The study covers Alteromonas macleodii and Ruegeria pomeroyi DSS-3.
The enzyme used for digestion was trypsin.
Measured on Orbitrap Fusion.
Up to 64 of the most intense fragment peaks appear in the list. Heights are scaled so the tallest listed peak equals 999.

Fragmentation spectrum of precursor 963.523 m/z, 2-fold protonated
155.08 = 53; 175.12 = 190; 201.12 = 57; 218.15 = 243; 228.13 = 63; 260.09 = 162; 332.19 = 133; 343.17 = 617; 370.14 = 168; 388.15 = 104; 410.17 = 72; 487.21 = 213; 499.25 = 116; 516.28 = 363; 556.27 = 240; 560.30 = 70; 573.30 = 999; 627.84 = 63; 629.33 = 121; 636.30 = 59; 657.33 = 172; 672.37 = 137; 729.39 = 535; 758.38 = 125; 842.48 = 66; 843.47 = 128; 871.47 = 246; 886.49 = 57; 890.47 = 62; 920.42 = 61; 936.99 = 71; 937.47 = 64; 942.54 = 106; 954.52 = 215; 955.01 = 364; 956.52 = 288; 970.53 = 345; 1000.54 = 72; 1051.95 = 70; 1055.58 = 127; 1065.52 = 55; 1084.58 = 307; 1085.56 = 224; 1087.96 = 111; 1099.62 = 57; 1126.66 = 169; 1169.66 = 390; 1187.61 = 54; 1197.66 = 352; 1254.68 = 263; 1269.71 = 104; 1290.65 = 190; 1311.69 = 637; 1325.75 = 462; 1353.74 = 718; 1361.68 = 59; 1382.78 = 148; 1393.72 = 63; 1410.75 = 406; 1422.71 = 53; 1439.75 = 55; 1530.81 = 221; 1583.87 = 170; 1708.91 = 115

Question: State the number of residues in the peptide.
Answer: 20 residues in total.

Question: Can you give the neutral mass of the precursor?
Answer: Computed: 1925.031 Da. Method: (m/z − 1.00728) × 2.

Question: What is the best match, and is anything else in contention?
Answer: RADGSGITLVNIGVGPSNAK 99%

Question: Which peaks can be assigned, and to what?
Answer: 218.15 is y2, 332.19 is y3, 516.28 is y5, 573.30 is y6, 672.37 is y7, 729.39 is y8, 842.48 is y9, 956.52 is y10, 1055.58 is y11, 1269.71 is y13, 1382.78 is y14, 1583.87 is y17, 343.17 is b3, 657.33 is b7, 758.38 is b8, 871.47 is b9, 970.53 is b10, 1084.58 is b11, 1197.66 is b12, 1254.68 is b13, 627.84 is b13^2, 1353.74 is b14, 1410.75 is b15, 1708.91 is b18, 890.47 is b19^2, 201.12 is y2-NH3, 499.25 is y5-NH3, 556.27 is y6-NH3, 1393.72 is b15-NH3, 629.33 is a7, 843.47 is a9, 1169.66 is a12, 1325.75 is a14, 954.52 is parent-H2O^2, 955.01 is parent-NH3^2, 155.08 is int GP, 228.13 is int NI, 260.09 is int DGS

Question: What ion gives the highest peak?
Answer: What appears at m/z 573.30 is y6, namely the last 6 residues (GPSNAK), charge 1+.